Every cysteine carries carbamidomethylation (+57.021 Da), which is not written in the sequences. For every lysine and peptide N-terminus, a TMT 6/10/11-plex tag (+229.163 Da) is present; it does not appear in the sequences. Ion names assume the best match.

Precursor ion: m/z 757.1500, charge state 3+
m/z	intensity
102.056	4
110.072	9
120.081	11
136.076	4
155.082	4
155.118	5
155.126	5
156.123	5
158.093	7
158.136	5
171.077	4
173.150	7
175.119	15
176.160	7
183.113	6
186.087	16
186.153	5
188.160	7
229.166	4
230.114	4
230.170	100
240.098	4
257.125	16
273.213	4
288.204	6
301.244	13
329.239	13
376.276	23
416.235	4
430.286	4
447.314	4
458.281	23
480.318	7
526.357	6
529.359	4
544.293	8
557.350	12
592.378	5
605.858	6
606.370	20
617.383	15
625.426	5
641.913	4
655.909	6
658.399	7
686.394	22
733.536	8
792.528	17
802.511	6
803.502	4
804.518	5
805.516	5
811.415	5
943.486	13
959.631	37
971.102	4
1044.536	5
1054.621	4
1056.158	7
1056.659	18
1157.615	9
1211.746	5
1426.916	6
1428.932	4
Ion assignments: 376.276 is y_1+, 733.536 is y_2+, 959.631 is y_4+, 480.318 is y_4++, 792.528 is y_8++, 971.102 is y_11++, 329.239 is b_1+, 458.281 is b_2+, 557.350 is b_3+, 686.394 is b_4+, 1211.746 is b_7+, 606.370 is b_7++, 655.909 is b_8++, 301.244 is a_1+, 430.286 is a_2+, 529.359 is a_3+, 658.399 is a_4+, 526.357 is int PAK, 625.426 is int PAKV, 102.056 is imm. E, 230.170 is whole tag
Proposed sequence: VEVEPAKVPEKK
Posterior probability: 0.99
Modified residues: only the fixed ones
Elemental formula: C93[13C]16H185N19[15N]4O27
Calculated monoisotopic mass: 2268.4228 Da
Error: +2.3 ppm
Explained intensity: 54%
Cleavages seen: 8 of 11
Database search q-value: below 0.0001
Taxon: Mus musculus
Precursor neutral mass: 2268.428 Da
Order not shown by the fragments: P5-K7, P9-E10

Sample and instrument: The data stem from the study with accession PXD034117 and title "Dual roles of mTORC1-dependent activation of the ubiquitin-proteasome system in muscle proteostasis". Species of origin: Mus musculus. Sample details: material: skeletal muscle. Proteins were subjected to digestion with trypsin. Data acquired on Q Exactive HF.